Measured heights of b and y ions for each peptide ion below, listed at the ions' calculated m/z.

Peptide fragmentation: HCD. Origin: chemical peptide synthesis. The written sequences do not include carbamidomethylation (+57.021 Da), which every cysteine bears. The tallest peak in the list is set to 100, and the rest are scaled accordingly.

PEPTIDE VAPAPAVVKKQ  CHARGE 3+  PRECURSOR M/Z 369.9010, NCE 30
147.08:10 "y1"
171.11:23 "b2"
251.67:2 "y4^2"
268.17:18 "b3"
275.17:12 "y2"
301.21:2 "y5^2"
336.72:4 "y6^2"
339.20:3 "b4"
385.25:100 "y7^2"
403.27:16 "y3"
420.77:16 "y8^2"
436.26:5 "b5"
469.30:6 "y9^2"
502.33:15 "y4"
504.81:2 "y10^2"
601.40:16 "y5"
672.44:18 "y6"
769.49:29 "y7"
840.53:4 "y8"

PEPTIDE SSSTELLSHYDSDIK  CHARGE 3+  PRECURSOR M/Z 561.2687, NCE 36
147.11:66 "y1"
175.07:49 "b2"
260.20:100 "y2"
375.22:3 "y3"
439.21:10 "y7^2"
462.26:17 "y4"
482.72:14 "y8^2"
539.26:12 "y9^2"
577.28:16 "y5"
595.81:12 "y10^2"
660.33:8 "y11^2"
710.85:5 "y12^2"
740.35:32 "y6"
754.37:4 "y13^2"
877.41:23 "y7"
964.44:42 "y8"
1077.52:20 "y9"
1190.61:8 "y10"
1319.65:3 "y11"

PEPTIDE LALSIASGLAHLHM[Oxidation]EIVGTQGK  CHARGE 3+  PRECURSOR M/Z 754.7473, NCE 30
147.11:10 "y1"
185.13:64 "b2"
204.13:8 "y2"
298.21:15 "b3"
332.19:10 "y3"
385.24:21 "b4"
433.24:3 "y4"
490.26:27 "y5"
498.33:4 "b5"
589.33:17 "y6"
614.82:3 "y11^2"
683.35:19 "y12^2"
702.41:5 "y7"
718.87:11 "y13^2"
803.92:26 "y15^2"
831.46:4 "y8"
847.44:67 "y16^2"
882.96:100 "y17^2"
939.50:41 "y18^2"
978.49:10 "y9"
983.01:65 "y19^2"
1039.56:29 "y20^2"
1075.08:5 "y21^2"
1115.55:11 "y10"

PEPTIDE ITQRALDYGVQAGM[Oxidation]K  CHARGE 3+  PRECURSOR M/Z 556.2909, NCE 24
147.11:5 "y1"
215.14:21 "b2"
275.64:14 "y5^2"
285.67:5 "b5^2"
294.15:2 "y2"
325.17:12 "y6^2"
342.21:6 "b6^2"
351.17:18 "y3"
353.68:7 "y7^2"
399.73:24 "b7^2"
422.21:41 "y4"
435.21:22 "y8^2"
481.26:12 "b8^2"
492.73:4 "y9^2"
499.30:2 "b4"
509.77:30 "b9^2"
549.27:2 "y10^2"
550.27:100 "y5"
559.30:17 "b10^2"
570.34:12 "b5"
623.33:7 "b11^2"
649.33:23 "y6"
658.85:6 "b12^2"
662.84:8 "y12^2"
683.42:12 "b6"
687.36:3 "b13^2"
706.36:62 "y7"
726.87:77 "y13^2"
760.88:2 "b14^2"
777.39:95 "y14^2"
798.45:53 "b7"
869.42:19 "y8"
961.51:15 "b8"
984.45:14 "y9"
1018.53:52 "b9"
1117.60:15 "b10"

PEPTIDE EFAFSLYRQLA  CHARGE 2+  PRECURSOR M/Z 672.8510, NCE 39
277.12:57 "b2"
348.16:18 "b3"
487.30:14 "y4"
650.36:51 "y5"
763.45:47 "y6"
850.48:100 "y7"
997.55:66 "y8"
1068.58:62 "y9"
1215.65:6 "y10"

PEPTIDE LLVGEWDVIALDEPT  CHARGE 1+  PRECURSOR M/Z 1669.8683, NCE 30
217.12:13 "y2"
227.18:13 "b2"
326.24:11 "b3"
346.16:2 "y3"
383.27:5 "b4"
512.31:36 "b5"
645.31:1 "y6"
698.39:29 "b6"
758.39:2 "y7"
813.41:100 "b7"
912.48:78 "b8"
1025.57:21 "b9"
1096.60:22 "b10"
1209.69:3 "b11"
1324.71:2 "b12"

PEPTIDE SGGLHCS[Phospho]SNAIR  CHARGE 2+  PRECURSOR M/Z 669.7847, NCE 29
175.12:45 "y1"
202.08:19 "b3"
288.20:11 "y2"
315.17:8 "b4"
359.24:13 "y3"
452.23:61 "b5"
473.28:8 "y4"
512.71:100 "y8^2"
560.32:31 "y5"
569.25:19 "y9^2"
597.76:39 "y10^2"
626.27:16 "y11^2"
727.31:17 "y6"
887.34:26 "y7"
1024.40:21 "y8"
1051.37:13 "b10"
1164.45:11 "b11"

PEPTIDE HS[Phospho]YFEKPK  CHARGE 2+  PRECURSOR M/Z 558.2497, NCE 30
147.11:25 "y1"
244.17:100 "y2"
305.06:20 "b2"
372.26:15 "y3"
485.20:10 "b7^2"
501.30:4 "y4"
615.20:7 "b4"
648.37:7 "y5"
744.24:21 "b5"
811.43:23 "y6"
872.33:20 "b6"
978.43:15 "y7"

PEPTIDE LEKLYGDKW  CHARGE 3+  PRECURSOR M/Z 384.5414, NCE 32
205.10:46 "y1"
243.13:13 "b2"
333.19:81 "y2"
371.23:73 "b3"
448.22:25 "y3"
455.25:23 "y7^2"
484.31:21 "b4"
505.24:94 "y4"
519.77:6 "y8^2"
668.30:100 "y5"
781.39:63 "y6"

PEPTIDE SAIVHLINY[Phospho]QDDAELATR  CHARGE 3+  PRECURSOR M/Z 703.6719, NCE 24
159.08:16 "b2"
175.12:17 "y1"
272.16:17 "b3"
276.17:28 "y2"
295.17:4 "y5^2"
347.20:57 "y3"
460.29:68 "y4"
508.29:18 "b5"
546.27:74 "b9^2"
589.33:67 "y5"
610.30:32 "b10^2"
621.37:25 "b6"
660.37:63 "y6"
667.81:32 "b11^2"
688.28:27 "y11^2"
725.32:46 "b12^2"
734.46:76 "b7"
760.84:23 "b13^2"
775.39:85 "y7"
825.36:33 "b14^2"
848.50:53 "b8"
869.89:16 "y14^2"
881.91:10 "b15^2"
890.42:100 "y8"
919.43:28 "y15^2"
967.95:9 "b17^2"
975.97:32 "y16^2"
1018.48:33 "y9"
1091.53:39 "b9"

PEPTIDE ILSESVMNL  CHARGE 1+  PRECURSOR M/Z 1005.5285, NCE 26
227.18:44 "b2"
246.14:47 "y2"
314.21:24 "b3"
377.19:84 "y3"
443.25:40 "b4"
530.28:62 "b5"
563.29:29 "y5"
760.39:96 "b7"
779.36:27 "y7"
874.43:100 "b8"

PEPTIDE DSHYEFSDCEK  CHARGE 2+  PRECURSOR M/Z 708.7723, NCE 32
147.11:23 "y1"
203.07:3 "b2"
276.16:13 "y2"
340.13:100 "b3"
436.19:53 "y3"
491.18:2 "b8^2"
503.19:28 "b4"
551.21:17 "y4"
607.74:78 "y9^2"
632.23:35 "b5"
638.24:39 "y5"
651.26:19 "y10^2"
779.30:19 "b6"
785.31:49 "y6"
866.33:6 "b7"
914.36:63 "y7"
981.36:11 "b8"
1077.42:87 "y8"
1141.39:4 "b9"
1214.48:3 "y9"
1270.43:3 "b10"